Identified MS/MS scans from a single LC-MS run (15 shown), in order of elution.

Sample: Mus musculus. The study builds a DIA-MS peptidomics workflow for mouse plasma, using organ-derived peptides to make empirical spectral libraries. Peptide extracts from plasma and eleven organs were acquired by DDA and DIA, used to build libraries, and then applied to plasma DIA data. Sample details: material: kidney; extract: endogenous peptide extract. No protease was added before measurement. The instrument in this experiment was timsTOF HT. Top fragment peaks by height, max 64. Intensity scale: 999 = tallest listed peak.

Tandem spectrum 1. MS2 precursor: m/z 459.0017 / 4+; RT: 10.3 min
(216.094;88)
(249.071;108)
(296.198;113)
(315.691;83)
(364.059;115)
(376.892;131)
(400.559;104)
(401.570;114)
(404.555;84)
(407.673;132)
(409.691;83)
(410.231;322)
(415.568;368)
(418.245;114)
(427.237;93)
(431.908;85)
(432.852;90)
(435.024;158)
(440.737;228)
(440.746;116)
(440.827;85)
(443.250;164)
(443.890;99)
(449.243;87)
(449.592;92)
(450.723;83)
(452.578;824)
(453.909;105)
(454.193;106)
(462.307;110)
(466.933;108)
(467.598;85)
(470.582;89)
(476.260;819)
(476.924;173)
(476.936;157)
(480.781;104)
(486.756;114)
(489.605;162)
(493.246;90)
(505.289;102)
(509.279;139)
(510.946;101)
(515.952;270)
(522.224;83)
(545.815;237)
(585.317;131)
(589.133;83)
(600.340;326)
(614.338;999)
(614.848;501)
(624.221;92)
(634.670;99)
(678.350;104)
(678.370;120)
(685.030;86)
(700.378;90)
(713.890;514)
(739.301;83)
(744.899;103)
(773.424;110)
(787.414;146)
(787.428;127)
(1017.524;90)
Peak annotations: b8 2+ = 440.74; b10 2+ +PL = 545.82; b11 2+ +H = 614.34; b12 2+ +Q = 678.37; b12 3+ = 452.58; b13 2+ +A = 713.89; b13 3+ = 476.26; b14 2+ +F = 787.43
Proposed peptide: VSRGKTNHPLHQAFLQ (confidence 90%)
Molecular formula: C81H129N27O22 | Mass error: -1.6 ppm | Residues whose order the peaks leave open: V1-H8, P9-L10, L15-Q16

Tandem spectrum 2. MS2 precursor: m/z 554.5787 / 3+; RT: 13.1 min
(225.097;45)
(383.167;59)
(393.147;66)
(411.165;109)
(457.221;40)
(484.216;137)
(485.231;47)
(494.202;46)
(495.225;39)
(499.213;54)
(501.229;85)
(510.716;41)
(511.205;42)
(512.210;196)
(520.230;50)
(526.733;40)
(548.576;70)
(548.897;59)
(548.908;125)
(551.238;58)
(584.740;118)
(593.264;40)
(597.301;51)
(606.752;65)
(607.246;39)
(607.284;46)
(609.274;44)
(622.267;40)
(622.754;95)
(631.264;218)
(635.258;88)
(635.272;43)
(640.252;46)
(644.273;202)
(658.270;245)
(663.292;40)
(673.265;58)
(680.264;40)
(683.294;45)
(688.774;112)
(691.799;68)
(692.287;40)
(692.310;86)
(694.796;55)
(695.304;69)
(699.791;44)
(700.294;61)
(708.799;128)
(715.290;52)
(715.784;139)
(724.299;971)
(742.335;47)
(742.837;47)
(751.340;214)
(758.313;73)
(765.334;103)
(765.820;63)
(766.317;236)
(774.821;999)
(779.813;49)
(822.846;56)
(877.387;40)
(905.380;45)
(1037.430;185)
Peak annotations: y9 = 1037.43; y11 2+ +SH = 631.26; y12 2+ +D = 688.77; y13 2+ +A = 724.30; y14 2+ +T = 774.82; b12 2+ = 663.29; b13 2+ +G = 691.80; b14 2+ +F = 765.33; y6-NH3 = 673.27; y11-H2O 2+ = 622.27; y11-NH3 2+ = 622.75; y12-NH3 2+ = 680.26; y13-H2O 2+ = 715.29; y13-NH3 2+ = 715.78; y14-H2O 2+ = 765.82; b6-H2O = 607.28; prec-H2O 3+ = 548.58; prec-NH3 3+ = 548.90; internal-SH = 225.10; prec-H2O 3+ M+1 = 548.91
Proposed peptide: LTADSHPSYHTDGFN (confidence 99%)
Molecular formula: C72H100N20O26 | Mass error: +1.5 ppm | Residues whose order the peaks leave open: S5-H6, P7-D12

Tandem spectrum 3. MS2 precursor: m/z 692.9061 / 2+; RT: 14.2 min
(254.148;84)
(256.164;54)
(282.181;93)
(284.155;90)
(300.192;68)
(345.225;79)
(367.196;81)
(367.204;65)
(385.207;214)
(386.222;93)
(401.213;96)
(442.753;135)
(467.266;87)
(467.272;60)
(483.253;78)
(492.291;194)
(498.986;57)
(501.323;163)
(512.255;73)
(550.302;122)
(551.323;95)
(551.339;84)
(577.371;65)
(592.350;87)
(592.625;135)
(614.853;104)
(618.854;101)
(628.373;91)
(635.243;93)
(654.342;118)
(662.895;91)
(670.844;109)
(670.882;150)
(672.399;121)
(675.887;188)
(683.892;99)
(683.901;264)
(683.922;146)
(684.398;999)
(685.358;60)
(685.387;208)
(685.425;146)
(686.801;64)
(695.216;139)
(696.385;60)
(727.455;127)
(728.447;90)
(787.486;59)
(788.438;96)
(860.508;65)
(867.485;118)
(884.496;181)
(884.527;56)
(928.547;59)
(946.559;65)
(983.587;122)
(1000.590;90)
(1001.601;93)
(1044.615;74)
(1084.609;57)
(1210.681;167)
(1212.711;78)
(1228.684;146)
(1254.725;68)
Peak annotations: y3 +GLR = 345.23; y4 +R = 501.32; y7 +SAK = 787.49; y9 +VN = 1000.59; y10 2+ +T = 551.32; b3 +(ac)-AAV = 284.16; b4 +T = 385.21; b7 +VNS = 685.36; b9 +AK = 884.50; b9 2+ = 442.75; b12 +RGL = 1210.68; y9-NH3 = 983.59; y9-NH3 2+ = 492.29; y10-NH3 = 1084.61; y11-NH3 2+ = 592.35; y12-NH3 = 1254.73; b4-H2O = 367.20; a3 = 256.16; prec-H2O 2+ = 683.90; prec-NH3 2+ = 684.40; internal-VTV-H2O = 282.18; internal-VTV = 300.19; internal-NSAK = 401.21; y9 M+1 = 1001.60
Proposed peptide: (ac)-AAVTVNSAKRGLR (confidence 99%)
Molecular formula: C58H105N21O18 | Mass error: +2.2 ppm | Residues whose order the peaks leave open: A1-V3, V5-N6, A8-K9, G11-L12

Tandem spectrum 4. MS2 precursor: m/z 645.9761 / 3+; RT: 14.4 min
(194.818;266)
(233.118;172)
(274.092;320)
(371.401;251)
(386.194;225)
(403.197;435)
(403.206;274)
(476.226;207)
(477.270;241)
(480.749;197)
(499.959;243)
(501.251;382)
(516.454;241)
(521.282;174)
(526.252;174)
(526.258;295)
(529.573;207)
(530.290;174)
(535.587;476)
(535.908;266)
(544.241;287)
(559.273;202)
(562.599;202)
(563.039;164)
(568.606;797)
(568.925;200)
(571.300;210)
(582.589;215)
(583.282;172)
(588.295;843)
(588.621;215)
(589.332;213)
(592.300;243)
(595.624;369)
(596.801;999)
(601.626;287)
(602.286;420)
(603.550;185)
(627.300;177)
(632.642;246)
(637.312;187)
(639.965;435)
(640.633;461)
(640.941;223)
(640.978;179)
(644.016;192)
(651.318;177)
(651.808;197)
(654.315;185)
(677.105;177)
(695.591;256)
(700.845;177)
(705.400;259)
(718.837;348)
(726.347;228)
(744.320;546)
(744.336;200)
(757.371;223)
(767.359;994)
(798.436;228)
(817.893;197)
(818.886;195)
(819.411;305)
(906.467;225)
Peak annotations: y6 = 726.35; y11 2+ = 596.80; y12 2+ +D = 654.32; y13 2+ +E = 718.84; y14 2+ +P = 767.36; y15 2+ +T = 817.89; b3 +(ac)-MKT = 403.20; b6 +PED = 744.32; y11-NH3 2+ = 588.30; prec-H2O 3+ = 639.97
Proposed peptide: (ac)-MKTPEDPGSPKQHEVVD (confidence 90%)
Molecular formula: C82H130N22O30S | Mass error: +1.1 ppm | Residues whose order the peaks leave open: M1-K2, P7-K11, Q12-D17

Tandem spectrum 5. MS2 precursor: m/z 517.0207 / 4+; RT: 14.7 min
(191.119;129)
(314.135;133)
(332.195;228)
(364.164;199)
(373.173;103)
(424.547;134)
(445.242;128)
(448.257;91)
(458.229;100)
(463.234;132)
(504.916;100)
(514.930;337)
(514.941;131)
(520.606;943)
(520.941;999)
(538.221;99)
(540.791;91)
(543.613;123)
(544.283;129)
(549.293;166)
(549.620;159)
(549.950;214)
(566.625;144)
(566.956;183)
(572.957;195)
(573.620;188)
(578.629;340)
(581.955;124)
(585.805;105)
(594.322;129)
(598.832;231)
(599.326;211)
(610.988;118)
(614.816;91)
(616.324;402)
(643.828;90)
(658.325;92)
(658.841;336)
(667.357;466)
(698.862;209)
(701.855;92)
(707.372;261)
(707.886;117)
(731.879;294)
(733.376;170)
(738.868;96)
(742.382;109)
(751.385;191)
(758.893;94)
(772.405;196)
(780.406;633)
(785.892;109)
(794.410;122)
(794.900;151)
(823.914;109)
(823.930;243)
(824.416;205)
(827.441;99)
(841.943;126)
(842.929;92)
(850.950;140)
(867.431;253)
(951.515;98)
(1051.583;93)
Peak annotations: y8 = 827.44; y10 2+ +NR = 549.29; y11 2+ +V = 598.83; y12 2+ +H = 667.36; y12 3+ = 445.24; y13 2+ +E = 731.88; y14 2+ +P = 780.41; y14 3+ = 520.61; y15 2+ +S = 823.91; y15 3+ = 549.62; y17 3+ +LS = 616.32; b3 +AFL = 332.20; b16 2+ = 867.43; b16 3+ = 578.63; y10-NH3 2+ = 540.79; y12-NH3 2+ = 658.84; a2 = 191.12; internal-SPE = 314.14; internal-PEH = 364.16; internal-PEHV = 463.23; internal-PEHVNR = 733.38; y14 3+ M+1 = 520.94; y15 3+ M+1 = 549.95; y15 2+ M+1 = 824.42
Proposed peptide: AFLSSPEHVNRPINGNGKQ (confidence 99%)
Molecular formula: C89H141N29O28 | Mass error: +1.7 ppm | Residues whose order the peaks leave open: A1-F2, N10-R11, P12-N16, G17-Q19

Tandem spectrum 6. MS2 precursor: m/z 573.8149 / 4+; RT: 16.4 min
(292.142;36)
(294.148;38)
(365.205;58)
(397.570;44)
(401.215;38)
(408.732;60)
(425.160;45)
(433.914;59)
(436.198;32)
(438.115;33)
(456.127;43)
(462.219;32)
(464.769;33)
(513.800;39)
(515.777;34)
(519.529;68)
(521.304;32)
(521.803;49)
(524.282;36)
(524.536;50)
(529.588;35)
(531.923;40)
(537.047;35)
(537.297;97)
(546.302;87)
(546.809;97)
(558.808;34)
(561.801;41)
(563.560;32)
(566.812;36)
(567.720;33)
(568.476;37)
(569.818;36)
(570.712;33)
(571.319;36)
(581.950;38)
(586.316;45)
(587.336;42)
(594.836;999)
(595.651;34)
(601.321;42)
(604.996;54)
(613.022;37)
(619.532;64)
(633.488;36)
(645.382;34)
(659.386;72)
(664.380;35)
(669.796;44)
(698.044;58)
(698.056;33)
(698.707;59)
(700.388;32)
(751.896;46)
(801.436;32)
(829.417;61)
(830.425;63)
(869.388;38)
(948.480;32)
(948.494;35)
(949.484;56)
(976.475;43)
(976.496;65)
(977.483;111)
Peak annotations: y7 2+ = 408.73; y9 2+ +FK = 546.30; y10 2+ +P = 594.84; y19 3+ = 698.04; b9 = 829.42; b10 +F = 976.48; b12 2+ +KP = 601.32; b12 3+ = 401.22; y9-H2O 2+ = 537.30; y10-NH3 2+ = 586.32; a10 = 948.49; y9 2+ M+1 = 546.81; b9 M+1 = 830.43
Proposed peptide: SLPRGSSSGFKPFKSGPPRRF (confidence 90%)
Molecular formula: C104H162N32O27 | Mass error: +0.8 ppm | Residues whose order the peaks leave open: S1-L2, P3-G9, F13-K14, S15-F21

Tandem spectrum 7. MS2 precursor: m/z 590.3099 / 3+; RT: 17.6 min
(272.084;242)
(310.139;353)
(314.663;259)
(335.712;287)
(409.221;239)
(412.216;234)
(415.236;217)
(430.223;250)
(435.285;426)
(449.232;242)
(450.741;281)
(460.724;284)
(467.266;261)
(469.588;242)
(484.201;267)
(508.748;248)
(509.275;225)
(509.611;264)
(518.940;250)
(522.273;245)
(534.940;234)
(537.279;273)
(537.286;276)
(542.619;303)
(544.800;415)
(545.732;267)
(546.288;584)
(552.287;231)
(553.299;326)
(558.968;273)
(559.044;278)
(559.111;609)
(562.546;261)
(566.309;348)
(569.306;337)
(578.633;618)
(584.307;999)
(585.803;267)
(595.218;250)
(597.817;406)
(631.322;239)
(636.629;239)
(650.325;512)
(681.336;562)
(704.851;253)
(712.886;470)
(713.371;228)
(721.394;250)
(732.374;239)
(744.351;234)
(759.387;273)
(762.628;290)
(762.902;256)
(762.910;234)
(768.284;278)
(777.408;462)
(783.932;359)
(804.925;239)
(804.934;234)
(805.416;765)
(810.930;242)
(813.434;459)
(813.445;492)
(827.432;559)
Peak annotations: y9 2+ = 544.80; b4 = 566.31; b5 +D = 681.34; b9 2+ = 597.82; b11 2+ +MV = 712.89; b13 2+ +QT = 827.43; y6-H2O = 713.37; prec-H2O 3+ = 584.31
Proposed peptide: RYVFDTQKRMVQTP (confidence 90%)
Molecular formula: C78H125N23O22S | Mass error: -0.7 ppm | Residues whose order the peaks leave open: R1-F4, T6-R9, M10-V11, Q12-T13

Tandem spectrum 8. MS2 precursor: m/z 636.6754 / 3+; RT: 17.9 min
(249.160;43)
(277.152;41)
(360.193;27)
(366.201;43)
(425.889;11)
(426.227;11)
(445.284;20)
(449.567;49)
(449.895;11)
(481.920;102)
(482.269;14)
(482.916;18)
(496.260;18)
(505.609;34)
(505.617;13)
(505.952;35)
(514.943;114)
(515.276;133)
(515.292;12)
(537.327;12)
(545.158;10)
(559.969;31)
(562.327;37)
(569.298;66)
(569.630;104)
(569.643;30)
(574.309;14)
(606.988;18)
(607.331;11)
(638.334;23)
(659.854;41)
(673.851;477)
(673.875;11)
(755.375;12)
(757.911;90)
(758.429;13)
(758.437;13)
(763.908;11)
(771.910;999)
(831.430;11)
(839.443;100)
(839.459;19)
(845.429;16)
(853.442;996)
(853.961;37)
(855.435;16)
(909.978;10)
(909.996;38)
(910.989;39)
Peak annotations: y3 +YLA = 366.20; y5 +PV = 562.33; b8 2+ = 496.26; b10 2+ +VG = 574.31; b12 2+ +AG = 638.33; b13 2+ +A = 673.85; b15 2+ +PV = 771.91; b16 2+ +Y = 853.44; b17 2+ +L = 909.98; internal-PVY = 360.19
Proposed peptide: RKGNYSERVGAGAPVYLA (confidence 90%)
Molecular formula: C84H134N26O25 | Mass error: +1.6 ppm | Residues whose order the peaks leave open: R1-R8, V9-G10, A11-G12, P14-V15

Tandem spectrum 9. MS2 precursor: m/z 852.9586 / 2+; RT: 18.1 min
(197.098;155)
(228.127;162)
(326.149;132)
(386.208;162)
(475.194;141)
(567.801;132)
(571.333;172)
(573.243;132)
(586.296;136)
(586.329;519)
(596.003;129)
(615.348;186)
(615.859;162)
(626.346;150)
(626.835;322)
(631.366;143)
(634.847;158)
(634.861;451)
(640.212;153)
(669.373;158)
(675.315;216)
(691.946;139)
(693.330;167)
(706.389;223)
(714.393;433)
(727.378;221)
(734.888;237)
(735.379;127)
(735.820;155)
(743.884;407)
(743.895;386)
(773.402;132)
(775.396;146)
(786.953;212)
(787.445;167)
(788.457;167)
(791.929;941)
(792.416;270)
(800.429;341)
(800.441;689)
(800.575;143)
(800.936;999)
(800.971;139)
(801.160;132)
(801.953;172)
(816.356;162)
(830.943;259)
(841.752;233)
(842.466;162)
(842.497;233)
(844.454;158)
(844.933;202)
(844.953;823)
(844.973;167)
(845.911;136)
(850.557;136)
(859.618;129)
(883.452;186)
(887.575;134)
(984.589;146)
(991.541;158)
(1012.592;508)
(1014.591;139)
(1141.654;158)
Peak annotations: y6 = 693.33; y9 +KAV = 991.54; b3 +TRQ = 386.21; b5 +SL = 586.33; b6 +Q = 714.39; b7 +K = 842.50; b9 +AV = 1012.59; b11 2+ +QQ = 634.86; b13 2+ +SM = 743.90; b14 2+ +L = 800.44; y6-H2O = 675.32; b11-NH3 2+ = 626.35; b12-H2O 2+ = 669.37; b13-H2O 2+ = 734.89; b13-NH3 2+ = 735.38; b14-NH3 2+ = 791.93; prec-NH3 2+ = 844.45; b14 2+ M+1 = 800.94
Proposed peptide: TRQSLQKAVQQSMLS (confidence 99%)
Molecular formula: C70H125N23O24S | Mass error: +2.2 ppm | Residues whose order the peaks leave open: T1-Q3, S4-L5, A8-V9, S12-M13

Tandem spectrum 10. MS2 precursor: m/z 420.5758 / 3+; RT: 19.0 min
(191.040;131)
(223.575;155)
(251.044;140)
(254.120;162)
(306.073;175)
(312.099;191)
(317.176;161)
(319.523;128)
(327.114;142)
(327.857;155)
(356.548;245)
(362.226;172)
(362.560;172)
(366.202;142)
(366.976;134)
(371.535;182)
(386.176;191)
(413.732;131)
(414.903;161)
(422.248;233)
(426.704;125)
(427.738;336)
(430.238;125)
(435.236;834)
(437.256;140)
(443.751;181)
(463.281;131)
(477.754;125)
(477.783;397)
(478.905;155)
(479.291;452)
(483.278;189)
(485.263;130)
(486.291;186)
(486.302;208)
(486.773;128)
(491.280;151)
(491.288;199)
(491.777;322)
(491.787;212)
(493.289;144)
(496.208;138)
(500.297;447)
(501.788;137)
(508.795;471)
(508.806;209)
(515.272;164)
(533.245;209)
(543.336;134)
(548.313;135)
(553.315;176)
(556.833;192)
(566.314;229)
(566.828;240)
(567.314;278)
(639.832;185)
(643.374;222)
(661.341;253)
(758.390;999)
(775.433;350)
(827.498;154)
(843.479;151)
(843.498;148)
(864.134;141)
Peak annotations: y8 2+ = 508.80; y9 2+ +D = 566.31; b5 = 661.34; b6 +P = 758.39; b7 2+ +K = 443.75; b8 2+ +I = 500.30; b9 2+ +L = 556.83; b7-NH3 2+ = 435.24; b8-H2O 2+ = 491.29; b8-NH3 2+ = 491.78; b9-NH3 2+ = 548.31; prec-NH3 3+ = 414.90; internal-DNR = 386.18; internal-NRFP = 515.27; internal-DNRF = 533.25; b8-H2O 2+ M+1 = 491.79
Proposed peptide: KDNRFPKILE (confidence 99%)
Molecular formula: C57H94N16O16 | Mass error: +1.7 ppm | Residues whose order the peaks leave open: N3-F5

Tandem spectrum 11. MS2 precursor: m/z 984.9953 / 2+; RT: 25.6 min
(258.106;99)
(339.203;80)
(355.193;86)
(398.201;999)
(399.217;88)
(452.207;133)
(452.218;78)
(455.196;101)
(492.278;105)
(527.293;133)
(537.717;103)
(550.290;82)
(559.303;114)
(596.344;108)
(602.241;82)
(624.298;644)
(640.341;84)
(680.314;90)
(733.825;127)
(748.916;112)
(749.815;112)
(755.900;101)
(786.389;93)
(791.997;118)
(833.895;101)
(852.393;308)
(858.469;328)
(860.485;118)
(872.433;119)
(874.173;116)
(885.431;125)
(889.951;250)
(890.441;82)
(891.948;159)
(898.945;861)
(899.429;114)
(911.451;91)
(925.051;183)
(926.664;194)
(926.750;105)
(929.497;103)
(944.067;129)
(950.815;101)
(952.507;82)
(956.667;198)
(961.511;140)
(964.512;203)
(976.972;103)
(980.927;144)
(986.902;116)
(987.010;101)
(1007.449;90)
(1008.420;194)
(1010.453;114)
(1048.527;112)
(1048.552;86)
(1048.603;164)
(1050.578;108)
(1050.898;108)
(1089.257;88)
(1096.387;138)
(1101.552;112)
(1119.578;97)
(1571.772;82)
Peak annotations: y5 = 398.20; y7 +PE = 624.30; y9 +PM = 852.39; y11 +SA = 1010.45; b3 +LPQ = 339.20; b5 +EK = 596.34; b7 +YV = 858.47; b10 2+ +TSA = 559.30; b14 = 1571.77; b14 2+ = 786.39; b17 2+ +PGA = 898.95; b10-H2O 2+ = 550.29; b17-H2O 2+ = 889.95; b17-NH3 2+ = 890.44; internal-QE = 258.11; internal-PMPE = 455.20; internal-KYVT = 492.28
Proposed peptide: LPQEKYVTSAPMPEPGAPG (confidence 90%)
Molecular formula: C88H137N21O28S | Mass error: +5.0 ppm | Residues whose order the peaks leave open: L1-Q3, E4-K5, Y6-V7, S9-A10, P11-M12, P13-E14, P15-A17, P18-G19

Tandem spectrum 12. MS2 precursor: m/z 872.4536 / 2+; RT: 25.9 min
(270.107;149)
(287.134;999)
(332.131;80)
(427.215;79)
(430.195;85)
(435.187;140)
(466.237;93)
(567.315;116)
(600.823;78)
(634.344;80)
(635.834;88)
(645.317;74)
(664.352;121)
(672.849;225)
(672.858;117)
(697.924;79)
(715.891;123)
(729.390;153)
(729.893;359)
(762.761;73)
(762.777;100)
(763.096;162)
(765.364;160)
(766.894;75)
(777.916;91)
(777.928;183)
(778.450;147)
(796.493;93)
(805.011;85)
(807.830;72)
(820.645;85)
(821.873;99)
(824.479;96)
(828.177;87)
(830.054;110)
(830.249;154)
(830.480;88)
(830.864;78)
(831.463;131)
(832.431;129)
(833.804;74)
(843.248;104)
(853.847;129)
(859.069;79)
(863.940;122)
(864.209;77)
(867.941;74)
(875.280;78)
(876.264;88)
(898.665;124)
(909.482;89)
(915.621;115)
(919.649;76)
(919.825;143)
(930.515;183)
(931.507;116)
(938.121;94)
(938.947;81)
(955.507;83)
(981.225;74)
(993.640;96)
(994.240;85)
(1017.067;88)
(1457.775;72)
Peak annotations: y3 +PNG = 287.13; y7 = 645.32; b4 = 466.24; b8 = 832.43; b12 2+ = 600.82; b14 2+ +SG = 672.85; b15 +L = 1457.78; b15 2+ = 729.39; b16 2+ +P = 777.92; y3-NH3 = 270.11; prec-NH3 2+ = 863.94; internal-PTPLGT = 567.32
Proposed peptide: RPPDPAPTPLGTSGLPNG (confidence 90%)
Molecular formula: C76H122N22O25 | Mass error: -1.4 ppm | Residues whose order the peaks leave open: R1-D4, P5-T8, P9-G11, S13-G14, N17-G18

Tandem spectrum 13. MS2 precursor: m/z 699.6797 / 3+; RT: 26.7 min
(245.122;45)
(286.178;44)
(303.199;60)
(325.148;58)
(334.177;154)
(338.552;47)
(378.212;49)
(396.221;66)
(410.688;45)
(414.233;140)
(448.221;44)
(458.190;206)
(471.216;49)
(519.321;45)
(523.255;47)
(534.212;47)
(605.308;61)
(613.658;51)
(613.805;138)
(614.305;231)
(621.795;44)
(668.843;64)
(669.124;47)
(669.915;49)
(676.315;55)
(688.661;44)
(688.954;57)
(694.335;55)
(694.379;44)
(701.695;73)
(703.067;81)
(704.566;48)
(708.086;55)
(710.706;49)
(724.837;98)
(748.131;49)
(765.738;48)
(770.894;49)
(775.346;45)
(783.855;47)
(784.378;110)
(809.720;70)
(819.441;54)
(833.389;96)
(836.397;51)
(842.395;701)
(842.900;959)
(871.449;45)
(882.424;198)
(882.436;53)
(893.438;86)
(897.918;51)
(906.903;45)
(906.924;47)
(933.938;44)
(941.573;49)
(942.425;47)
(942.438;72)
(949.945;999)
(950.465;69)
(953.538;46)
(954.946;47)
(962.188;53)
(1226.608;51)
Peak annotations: y3 +PFA = 334.18; y4 +N = 448.22; y8 = 836.40; y11 +PHR = 1226.61; y11 2+ = 613.81; y16 2+ = 842.40; y18 2+ +SQ = 949.95; b3 +VVS = 286.18; b4 +Q = 414.23; b17 2+ = 882.42; y16-H2O 2+ = 833.39; y17-NH3 2+ = 897.92; b4-H2O = 396.22; b10-H2O = 950.47; internal-PASSD = 458.19; y16 2+ M+1 = 842.90
Proposed peptide: VVSQPASSDPHRSPFGNPFA (confidence 90%)
Molecular formula: C93H137N27O29 | Mass error: +4.6 ppm | Residues whose order the peaks leave open: P5-D9, P10-R12, S13-G16, P18-A20

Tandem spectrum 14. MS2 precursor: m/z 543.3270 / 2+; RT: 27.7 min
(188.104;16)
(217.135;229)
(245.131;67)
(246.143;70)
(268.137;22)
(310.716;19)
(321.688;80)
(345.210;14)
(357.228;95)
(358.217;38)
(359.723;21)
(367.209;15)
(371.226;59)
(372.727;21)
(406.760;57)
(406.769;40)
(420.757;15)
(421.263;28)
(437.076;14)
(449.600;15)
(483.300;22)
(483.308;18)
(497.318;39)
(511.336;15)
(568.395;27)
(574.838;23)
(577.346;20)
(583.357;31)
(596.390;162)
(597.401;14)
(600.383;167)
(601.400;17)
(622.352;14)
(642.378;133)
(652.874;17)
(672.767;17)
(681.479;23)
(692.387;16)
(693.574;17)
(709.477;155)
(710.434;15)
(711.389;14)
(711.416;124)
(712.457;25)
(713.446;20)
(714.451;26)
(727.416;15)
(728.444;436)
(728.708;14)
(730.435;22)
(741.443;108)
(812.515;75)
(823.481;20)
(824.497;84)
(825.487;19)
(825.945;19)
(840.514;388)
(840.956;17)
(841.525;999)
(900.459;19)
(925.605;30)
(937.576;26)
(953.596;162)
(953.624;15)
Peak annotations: y2 +LN = 246.14; y3 +V = 345.21; y5 +RV = 600.38; y6 +Q = 728.44; y7 +I = 841.53; y7 2+ = 421.26; b2 +MI = 245.13; b3 +I = 358.22; b5 +QR = 642.38; b5 2+ = 321.69; b6 +V = 741.44; b6 2+ = 371.23; b7 +V = 840.51; b7 2+ = 420.76; b8 +L = 953.60; y5-NH3 = 583.36; y6-NH3 = 711.42; y7-NH3 = 824.50; y8-NH3 = 937.58; b7-NH3 = 823.48; a2 = 217.14; a6 = 713.45; a7 = 812.52; a8 = 925.61; internal-QRVV = 483.30; internal-IQRV = 497.32; internal-IIQR = 511.34
Proposed peptide: MIIQRVVLN (confidence 99%)
Molecular formula: C48H88N14O12S | Mass error: -3.0 ppm | Residues whose order the peaks leave open: M1-I2

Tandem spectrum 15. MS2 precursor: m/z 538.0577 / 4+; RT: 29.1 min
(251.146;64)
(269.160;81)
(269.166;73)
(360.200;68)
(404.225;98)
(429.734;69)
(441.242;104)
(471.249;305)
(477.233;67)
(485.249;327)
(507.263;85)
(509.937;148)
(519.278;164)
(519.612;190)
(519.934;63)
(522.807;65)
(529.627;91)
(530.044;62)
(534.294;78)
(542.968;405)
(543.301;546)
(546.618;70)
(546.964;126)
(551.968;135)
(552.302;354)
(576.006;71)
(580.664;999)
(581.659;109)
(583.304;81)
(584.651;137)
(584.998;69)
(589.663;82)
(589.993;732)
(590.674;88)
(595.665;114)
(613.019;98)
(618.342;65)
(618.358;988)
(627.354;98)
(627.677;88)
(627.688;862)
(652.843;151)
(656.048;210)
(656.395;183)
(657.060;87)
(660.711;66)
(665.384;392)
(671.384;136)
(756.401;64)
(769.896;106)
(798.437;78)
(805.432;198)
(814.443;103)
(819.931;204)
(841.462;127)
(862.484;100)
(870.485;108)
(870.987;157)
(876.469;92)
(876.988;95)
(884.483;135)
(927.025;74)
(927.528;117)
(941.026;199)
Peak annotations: y2 +LH = 269.16; b4 = 543.30; b9 2+ = 485.25; b11 2+ +PV = 583.30; b12 3+ +R = 441.24; b14 3+ +FS = 519.28; b15 3+ +V = 552.30; b16 2+ +L = 884.48; b16 3+ = 589.99; b17 2+ +L = 941.03; b17 3+ = 627.69; b18 3+ +L = 665.38; b12-NH3 2+ = 652.84; b14-NH3 2+ = 769.90; b14 3+ M+1 = 519.61
Proposed peptide: RETRPGSGQPVRFSVLLLH (confidence 99%)
Molecular formula: C95H157N31O26 | Mass error: +4.7 ppm | Residues whose order the peaks leave open: R1-R4, P5-Q9, P10-V11, F13-S14